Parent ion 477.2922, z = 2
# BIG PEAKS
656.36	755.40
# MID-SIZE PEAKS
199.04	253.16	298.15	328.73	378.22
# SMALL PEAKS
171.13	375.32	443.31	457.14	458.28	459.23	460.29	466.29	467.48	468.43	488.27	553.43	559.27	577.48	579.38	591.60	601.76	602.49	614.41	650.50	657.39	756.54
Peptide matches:
1) VVVPAIAER: 99%
Calculated mass: 952.5706 Da; Explained intensity: 85%; Bonds covered: 5 of 8; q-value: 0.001; Protein: Uncharacterized protein (KIW84_053004, A0A9D4WTE2); Precursor neutral mass: 952.570 Da
Ion assignments: a2 at 171.13; b2 at 199.04; b3 at 298.15; y6^2 at 328.73; y7^2 at 378.22; b5 at 466.29; b6 at 579.38; b7 at 650.50; y6 at 656.36; y6 isotope at 657.39; y7 at 755.40; y7 isotope at 756.54

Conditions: The sample was sourced from Lathyrus oleraceus. Conditions of this sample: strain: k-8274 (cv. Vendevil, highly responsive); material: root; treatment: Rhizobium leguminosarum bv. viciae RCAM 1026 + arbuscular mycorrhizal fungi; time: 4 weeks growth; medium: non-sterile soil. enzyme=trypsin. These are CID spectra acquired on LTQ Orbitrap. Expect fragment mass errors of up to 0.5 m/z.